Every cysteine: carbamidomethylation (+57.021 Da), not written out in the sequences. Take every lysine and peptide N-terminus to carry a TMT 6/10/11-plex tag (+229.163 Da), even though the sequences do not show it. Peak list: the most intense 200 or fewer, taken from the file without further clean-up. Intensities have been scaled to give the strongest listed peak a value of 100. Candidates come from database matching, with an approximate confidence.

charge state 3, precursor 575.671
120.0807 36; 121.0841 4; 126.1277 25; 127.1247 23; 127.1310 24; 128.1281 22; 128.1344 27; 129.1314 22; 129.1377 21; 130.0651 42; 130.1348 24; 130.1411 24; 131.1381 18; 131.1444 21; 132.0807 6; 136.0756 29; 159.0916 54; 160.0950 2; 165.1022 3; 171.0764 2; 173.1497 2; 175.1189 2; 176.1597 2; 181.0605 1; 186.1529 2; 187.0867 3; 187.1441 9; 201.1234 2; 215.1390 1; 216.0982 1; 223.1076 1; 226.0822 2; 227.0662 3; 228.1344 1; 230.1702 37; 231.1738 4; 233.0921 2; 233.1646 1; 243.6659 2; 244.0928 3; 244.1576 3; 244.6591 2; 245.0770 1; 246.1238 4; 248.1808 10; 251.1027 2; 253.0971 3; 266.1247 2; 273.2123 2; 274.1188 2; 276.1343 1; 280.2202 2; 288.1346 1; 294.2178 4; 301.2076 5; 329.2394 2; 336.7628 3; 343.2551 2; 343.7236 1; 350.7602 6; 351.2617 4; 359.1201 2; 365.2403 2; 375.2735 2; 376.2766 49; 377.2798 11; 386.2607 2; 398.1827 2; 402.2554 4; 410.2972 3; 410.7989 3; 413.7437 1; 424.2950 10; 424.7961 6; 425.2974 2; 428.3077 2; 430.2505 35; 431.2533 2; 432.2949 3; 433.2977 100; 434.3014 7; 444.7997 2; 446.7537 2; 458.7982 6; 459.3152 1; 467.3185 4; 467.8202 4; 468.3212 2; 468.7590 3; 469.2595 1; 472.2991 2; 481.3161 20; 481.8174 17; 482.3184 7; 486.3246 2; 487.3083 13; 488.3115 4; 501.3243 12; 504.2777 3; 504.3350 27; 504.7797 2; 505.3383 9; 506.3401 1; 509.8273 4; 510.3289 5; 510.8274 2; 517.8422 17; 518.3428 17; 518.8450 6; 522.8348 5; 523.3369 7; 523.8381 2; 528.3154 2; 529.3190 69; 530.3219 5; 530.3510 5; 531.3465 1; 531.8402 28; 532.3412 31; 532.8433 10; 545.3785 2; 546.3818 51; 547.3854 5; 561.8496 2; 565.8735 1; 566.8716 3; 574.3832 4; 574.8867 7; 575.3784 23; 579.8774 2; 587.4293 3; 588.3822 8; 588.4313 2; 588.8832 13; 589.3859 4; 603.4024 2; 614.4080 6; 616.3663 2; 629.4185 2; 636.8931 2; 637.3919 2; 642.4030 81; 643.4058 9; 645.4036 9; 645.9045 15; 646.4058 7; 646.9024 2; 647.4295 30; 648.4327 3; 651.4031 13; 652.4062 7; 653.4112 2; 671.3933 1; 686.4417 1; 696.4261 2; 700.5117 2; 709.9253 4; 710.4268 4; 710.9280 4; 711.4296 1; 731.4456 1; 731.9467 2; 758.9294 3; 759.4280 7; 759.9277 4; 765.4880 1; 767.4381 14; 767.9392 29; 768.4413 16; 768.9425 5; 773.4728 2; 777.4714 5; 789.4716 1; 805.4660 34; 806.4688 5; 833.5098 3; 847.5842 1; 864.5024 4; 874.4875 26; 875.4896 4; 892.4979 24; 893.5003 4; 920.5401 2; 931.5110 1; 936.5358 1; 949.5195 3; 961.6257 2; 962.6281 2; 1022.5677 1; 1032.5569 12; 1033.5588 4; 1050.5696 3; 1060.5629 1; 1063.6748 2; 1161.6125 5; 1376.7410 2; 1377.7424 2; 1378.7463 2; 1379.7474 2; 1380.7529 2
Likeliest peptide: AEVIYSWTLGK (very high, 99%)
Elemental formula: C76[13C]8H131N15[15N]2O21
Theoretical neutral mass: 1723.9915 Da
Explained intensity: 57%
Bonds covered: 10 of 10
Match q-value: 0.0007
Organism: Rattus norvegicus
Neutral mass: 1723.991 Da
Marked peaks: reporter at 126.1277 | reporter at 127.1247 | reporter at 127.1310 | reporter at 128.1281 | reporter at 128.1344 | reporter at 129.1314 | reporter at 129.1377 | reporter at 130.1348 | reporter at 130.1411 | reporter at 131.1381 | reporter at 131.1444 | imm(Y) at 136.0756 | imm(W) at 159.0916 | imm(W) isotope at 160.0950 | internal TL-CO at 187.1441 | internal TL at 215.1390 | internal YS-CO at 223.1076 | cleaved tag at 230.1702 | cleaved tag isotope at 231.1738 | internal YS-H2O at 233.0921 | internal SW-CO at 246.1238 | internal YS at 251.1027 | a1 at 273.2123 | internal SW at 274.1188 | internal WT at 288.1346 | b1 at 301.2076 | y1 at 376.2766 | y1 isotope at 377.2798 | a2 at 402.2554 | b2 at 430.2505 | b2 isotope at 431.2533 | y2 at 433.2977 | y2 isotope at 434.3014 | a3 at 501.3243 | b3 at 529.3190 | b3 isotope at 530.3219 | y3 at 546.3818 | y3 isotope at 547.3854 | a4 at 614.4080 | y4-H2O at 629.4185 | b4 at 642.4030 | b4 isotope at 643.4058 | y4 at 647.4295 | y4 isotope at 648.4327 | a5 at 777.4714 | b5 at 805.4660 | b5 isotope at 806.4688 | y5 at 833.5098 | a6 at 864.5024 | b6-H2O at 874.4875 | b6-H2O isotope at 875.4896 | b6 at 892.4979 | b6 isotope at 893.5003 | y6 at 920.5401 | b7-H2O at 1060.5629 | b8-H2O at 1161.6125

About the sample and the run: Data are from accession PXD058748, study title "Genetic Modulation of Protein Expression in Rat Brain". Sampled organism(s): Rattus norvegicus. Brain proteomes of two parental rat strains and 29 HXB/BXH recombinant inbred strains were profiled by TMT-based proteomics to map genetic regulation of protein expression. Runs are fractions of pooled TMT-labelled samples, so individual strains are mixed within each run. Experimental condition: material: whole brain. The sample was digested using trypsin. Instrument: Orbitrap Fusion, HCD.